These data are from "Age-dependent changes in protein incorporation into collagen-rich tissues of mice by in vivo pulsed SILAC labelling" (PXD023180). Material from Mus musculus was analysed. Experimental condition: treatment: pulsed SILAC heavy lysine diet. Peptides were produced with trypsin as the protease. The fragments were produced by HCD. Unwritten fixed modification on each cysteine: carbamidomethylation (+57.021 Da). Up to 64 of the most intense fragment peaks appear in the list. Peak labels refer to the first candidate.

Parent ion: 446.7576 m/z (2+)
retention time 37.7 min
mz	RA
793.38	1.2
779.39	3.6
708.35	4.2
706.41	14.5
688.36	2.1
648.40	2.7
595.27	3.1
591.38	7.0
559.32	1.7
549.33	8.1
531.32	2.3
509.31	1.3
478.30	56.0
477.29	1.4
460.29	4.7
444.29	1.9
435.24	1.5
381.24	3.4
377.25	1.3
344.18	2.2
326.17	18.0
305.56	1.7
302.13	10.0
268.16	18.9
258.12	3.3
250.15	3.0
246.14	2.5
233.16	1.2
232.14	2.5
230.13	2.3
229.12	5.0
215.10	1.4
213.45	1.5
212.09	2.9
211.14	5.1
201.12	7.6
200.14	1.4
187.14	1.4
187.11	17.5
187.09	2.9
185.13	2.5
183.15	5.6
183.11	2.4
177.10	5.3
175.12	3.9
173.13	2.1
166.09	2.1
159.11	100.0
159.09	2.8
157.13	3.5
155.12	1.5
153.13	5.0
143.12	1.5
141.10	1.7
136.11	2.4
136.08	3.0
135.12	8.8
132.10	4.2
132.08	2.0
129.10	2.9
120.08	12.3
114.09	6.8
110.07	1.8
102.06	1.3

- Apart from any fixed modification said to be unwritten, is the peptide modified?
  Reportable modification: yes; a heavy SILAC label on K8.

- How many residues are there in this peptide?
  It has 8 residues.

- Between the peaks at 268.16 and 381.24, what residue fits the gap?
  The spacing of 113.08 matches leucine or isoleucine (L/I), whose residue mass is 113.08.

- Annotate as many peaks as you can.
  153.13 (y1), 268.16 (y2), 381.24 (y3), 478.30 (y4), 591.38 (y5), 302.13 (b3), 135.12 (y1-H2O), 136.11 (y1-NH3), 250.15 (y2-H2O), 460.29 (y4-H2O), 326.17 (int PLD), 102.06 (Imm-E)

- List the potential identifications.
  TAELPLDK[+6.0201] - very high

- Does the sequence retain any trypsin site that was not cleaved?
  It has none.

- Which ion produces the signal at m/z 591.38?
  The ion y5 accounts for m/z 591.38: the last 5 residues (LPLDK), charge 1+.

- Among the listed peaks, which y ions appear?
  y1, y2, y3, y4 and y5.